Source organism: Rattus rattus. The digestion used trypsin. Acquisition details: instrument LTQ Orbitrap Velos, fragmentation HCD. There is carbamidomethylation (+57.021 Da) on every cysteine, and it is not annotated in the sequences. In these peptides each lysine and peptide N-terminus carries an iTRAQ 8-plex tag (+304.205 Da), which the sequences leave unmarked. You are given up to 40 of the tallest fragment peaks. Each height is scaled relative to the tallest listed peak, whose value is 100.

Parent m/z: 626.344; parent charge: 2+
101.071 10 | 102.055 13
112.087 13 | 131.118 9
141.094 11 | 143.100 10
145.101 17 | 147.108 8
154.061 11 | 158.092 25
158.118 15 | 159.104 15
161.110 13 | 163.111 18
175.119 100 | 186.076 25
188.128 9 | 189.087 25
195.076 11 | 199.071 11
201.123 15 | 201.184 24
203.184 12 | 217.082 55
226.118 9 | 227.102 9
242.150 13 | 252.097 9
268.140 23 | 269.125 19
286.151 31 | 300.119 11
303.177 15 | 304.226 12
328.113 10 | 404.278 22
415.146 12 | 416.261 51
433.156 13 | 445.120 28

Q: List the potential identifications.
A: VSETDIQR [99%]

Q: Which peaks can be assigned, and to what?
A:
175.119: y1 +R
303.177: y2 +Q
416.261: y3 +I
404.278: b1 +V
158.092: y1-NH3
286.151: y2-NH3
433.156: int SETD
101.071: immonium Q
102.055: immonium E
112.087: immonium R-NH3